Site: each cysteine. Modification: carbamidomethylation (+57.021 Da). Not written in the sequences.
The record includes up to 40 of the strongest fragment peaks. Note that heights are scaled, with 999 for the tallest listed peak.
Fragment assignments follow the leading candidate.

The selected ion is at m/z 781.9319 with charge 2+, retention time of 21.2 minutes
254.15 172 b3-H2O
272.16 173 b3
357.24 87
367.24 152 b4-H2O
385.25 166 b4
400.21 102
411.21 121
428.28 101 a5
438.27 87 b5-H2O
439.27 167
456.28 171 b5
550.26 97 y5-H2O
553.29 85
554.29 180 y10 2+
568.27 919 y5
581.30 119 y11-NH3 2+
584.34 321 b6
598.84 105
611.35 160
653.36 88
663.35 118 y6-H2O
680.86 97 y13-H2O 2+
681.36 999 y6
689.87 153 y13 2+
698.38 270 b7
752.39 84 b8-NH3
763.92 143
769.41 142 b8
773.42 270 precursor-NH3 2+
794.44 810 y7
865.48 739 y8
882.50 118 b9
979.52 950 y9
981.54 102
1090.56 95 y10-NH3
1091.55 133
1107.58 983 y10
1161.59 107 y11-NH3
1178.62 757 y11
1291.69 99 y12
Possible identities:
1) ALSLAQNALLYNGSK, probability 99%
PTMs: none
Formula: C69H115N19O22
Calculated mass: 1561.8464 Da
Error: +1.8 ppm
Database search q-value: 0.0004
Species: Pichia kluyveri
Observed mass: 1561.849 Da
Residues whose order the peaks leave open: A1-L2, Y11-K15

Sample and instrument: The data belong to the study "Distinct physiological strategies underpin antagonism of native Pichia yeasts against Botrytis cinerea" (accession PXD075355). Species listed for the study: Pichia kudriavzevii and Pichia kluyveri. Recorded for this sample: material: cells from culture; treatment: mono-culture. The enzyme used for digestion was trypsin. For these measurements the instrument was timsTOF Pro.